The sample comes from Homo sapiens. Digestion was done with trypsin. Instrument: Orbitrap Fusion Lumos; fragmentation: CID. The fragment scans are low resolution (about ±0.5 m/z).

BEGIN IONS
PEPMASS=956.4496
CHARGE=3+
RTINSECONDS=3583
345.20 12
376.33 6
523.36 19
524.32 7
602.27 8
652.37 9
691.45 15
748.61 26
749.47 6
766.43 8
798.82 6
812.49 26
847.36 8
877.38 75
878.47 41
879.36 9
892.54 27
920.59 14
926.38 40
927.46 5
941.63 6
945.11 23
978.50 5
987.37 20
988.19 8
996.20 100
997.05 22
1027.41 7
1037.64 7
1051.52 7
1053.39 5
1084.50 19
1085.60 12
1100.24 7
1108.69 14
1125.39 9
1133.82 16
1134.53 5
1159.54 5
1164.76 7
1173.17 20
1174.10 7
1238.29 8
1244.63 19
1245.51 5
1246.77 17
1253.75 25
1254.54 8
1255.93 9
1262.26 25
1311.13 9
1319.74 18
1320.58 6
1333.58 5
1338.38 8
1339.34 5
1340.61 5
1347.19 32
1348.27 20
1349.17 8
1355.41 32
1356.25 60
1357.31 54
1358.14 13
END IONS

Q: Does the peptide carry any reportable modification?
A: Yes, the following: a TMT 6/10/11-plex tag on the N-terminus, carbamidomethylation on C4, a TMT 6/10/11-plex tag on K6, carbamidomethylation on C10, carbamidomethylation on C13 and a TMT 6/10/11-plex tag on K17.

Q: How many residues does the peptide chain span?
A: Number of residues: 17.

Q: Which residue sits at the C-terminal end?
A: K (lysine).

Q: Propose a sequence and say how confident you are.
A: [+229.1629]-DQEC[+57.0215]DK[+229.1629]FNQC[+57.0215]GTC[+57.0215]NEFK[+229.1629], 99%

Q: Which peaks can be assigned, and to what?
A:
  376.33 y1
  523.36 y2
  652.37 y3
  766.43 y4
  926.38 y5
  1027.41 y6
  1084.50 y7
  1244.63 y8
  996.20 y12^2
  1053.39 y13^2
  1133.82 y14^2
  1262.26 y16^2
  345.20 b1
  602.27 b3
  877.38 b5
  691.45 b7^2
  748.61 b8^2
  812.49 b9^2
  892.54 b10^2
  1051.52 b13^2
  1108.69 b14^2
  1173.17 b15^2
  1246.77 b16^2
  524.32 y2 isotope
  878.47 b5 isotope
  927.46 y5 isotope
  1085.60 y7 isotope
  1245.51 y8 isotope